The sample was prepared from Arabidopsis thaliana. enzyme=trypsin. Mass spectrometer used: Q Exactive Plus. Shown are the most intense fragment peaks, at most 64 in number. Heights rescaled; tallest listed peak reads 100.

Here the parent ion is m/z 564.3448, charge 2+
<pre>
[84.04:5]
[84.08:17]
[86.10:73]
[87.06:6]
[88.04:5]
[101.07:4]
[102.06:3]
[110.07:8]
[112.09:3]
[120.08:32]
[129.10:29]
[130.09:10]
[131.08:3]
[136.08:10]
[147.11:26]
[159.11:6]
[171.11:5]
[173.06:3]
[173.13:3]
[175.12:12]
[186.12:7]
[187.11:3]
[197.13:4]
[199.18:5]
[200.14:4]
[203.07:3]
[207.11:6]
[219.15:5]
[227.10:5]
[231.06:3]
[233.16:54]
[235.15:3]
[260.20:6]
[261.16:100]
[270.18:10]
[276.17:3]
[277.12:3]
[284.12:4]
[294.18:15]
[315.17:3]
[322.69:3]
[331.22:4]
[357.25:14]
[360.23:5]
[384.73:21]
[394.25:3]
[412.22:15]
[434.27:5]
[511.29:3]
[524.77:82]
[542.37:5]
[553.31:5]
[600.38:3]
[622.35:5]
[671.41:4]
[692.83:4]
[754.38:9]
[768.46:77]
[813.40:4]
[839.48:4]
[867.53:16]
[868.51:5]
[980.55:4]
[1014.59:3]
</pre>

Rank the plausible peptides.
IFVPEGKPLK
How sure: confident, 99%

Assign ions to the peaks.
* 84.04 = imm E-H2O
* 84.08 = imm K-NH3
* 86.10 = imm L/I
* 102.06 = imm E
* 120.08 = imm F
* 129.10 = y1-H2O
* 130.09 = y1-NH3
* 147.11 = y1
* 186.12 = internal-GK
* 197.13 = internal-VP
* 227.10 = internal-PE
* 233.16 = a2
* 260.20 = y2
* 261.16 = b2
* 284.12 = internal-PEG
* 315.17 = internal-EGK
* 357.25 = y3
* 360.23 = b3
* 384.73 = y7^2
* 412.22 = internal-PEGK
* 434.27 = y8^2
* 542.37 = y5
* 622.35 = internal-PEGKPL
* 671.41 = y6
* 768.46 = y7
* 867.53 = y8
* 1014.59 = y9

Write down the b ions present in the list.
b2 and b3.